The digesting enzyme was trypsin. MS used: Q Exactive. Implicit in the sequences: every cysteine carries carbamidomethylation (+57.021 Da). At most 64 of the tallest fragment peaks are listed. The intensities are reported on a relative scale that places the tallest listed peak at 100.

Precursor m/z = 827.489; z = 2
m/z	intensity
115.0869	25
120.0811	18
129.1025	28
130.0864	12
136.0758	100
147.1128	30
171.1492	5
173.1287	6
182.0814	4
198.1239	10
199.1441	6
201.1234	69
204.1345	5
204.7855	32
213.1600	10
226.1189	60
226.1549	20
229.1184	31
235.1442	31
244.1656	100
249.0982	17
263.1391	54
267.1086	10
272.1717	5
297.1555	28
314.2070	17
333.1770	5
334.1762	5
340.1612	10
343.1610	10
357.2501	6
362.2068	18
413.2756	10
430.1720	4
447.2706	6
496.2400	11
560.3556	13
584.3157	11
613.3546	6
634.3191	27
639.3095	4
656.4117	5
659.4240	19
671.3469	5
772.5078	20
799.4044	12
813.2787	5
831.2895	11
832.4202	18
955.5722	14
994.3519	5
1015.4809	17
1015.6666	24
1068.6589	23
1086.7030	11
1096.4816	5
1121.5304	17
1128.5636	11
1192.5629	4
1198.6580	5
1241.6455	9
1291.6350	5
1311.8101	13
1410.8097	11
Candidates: {"DINPQAPVHILVIPK": 0.99}
Modified residues: none
Backbone bonds with an ion: 8 of 14
Labelled peaks:
147.1128 → y1 +K
244.1656 → y2 +P
357.2501 → y3 +I
1015.6666 → y9
1086.7030 → y10 +A
1311.8101 → y12 +PQ
656.4117 → y12++
229.1184 → b2 +DI
343.1610 → b3 +N
639.3095 → b6 +PQA
1198.6580 → b11
1410.8097 → b13 +VI
129.1025 → y1-H2O
130.0864 → y1-NH3
226.1549 → y2-H2O
201.1234 → a2
297.1555 → internal PQA
340.1612 → internal NPQ
447.2706 → internal PVHI
560.3556 → internal PVHIL
659.4240 → internal PVHILV